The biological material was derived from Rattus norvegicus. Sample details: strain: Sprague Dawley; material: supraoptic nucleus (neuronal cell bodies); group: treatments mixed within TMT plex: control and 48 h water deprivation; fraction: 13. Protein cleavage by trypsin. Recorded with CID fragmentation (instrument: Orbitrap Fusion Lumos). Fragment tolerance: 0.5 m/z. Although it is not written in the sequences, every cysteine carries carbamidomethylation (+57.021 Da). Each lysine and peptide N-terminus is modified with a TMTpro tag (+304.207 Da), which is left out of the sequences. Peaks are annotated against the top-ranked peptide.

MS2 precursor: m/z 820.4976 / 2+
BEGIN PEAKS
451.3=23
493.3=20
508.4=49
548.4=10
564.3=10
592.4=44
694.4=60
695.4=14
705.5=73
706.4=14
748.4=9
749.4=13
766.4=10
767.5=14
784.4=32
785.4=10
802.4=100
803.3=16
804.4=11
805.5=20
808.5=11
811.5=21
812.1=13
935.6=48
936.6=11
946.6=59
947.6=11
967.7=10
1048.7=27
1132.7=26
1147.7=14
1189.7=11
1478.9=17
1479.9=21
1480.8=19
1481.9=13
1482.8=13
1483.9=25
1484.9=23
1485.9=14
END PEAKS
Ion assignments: 451.3 [y1 +K] | 508.4 [y2 +G] | 694.4 [y3 +W] | 935.6 [y5 +LQ] | 1048.7 [y6 +I] | 1147.7 [y7 +V] | 493.3 [b2 +GM] | 592.4 [b3 +V] | 705.5 [b4 +I] | 946.6 [b6 +LQ] | 1132.7 [b7 +W] | 1189.7 [b8 +G] | 805.5 [y4-NH3] | 564.3 [a3] | 811.5 [p-H2O²⁺] | 695.4 [y3+i] | 706.4 [b4+i] | 936.6 [y5+i] | 947.6 [b6+i]
Likeliest peptide: GMVILQWGK (high)
PTMs: only the fixed ones
Theoretical neutral mass: 1638.9777 Da
Mass error: +1.8 ppm
Explained intensity: 58%
Cleavages seen: 6 of 8
Protein match: F-box only protein 30 (Fbxo30, Q5XI67)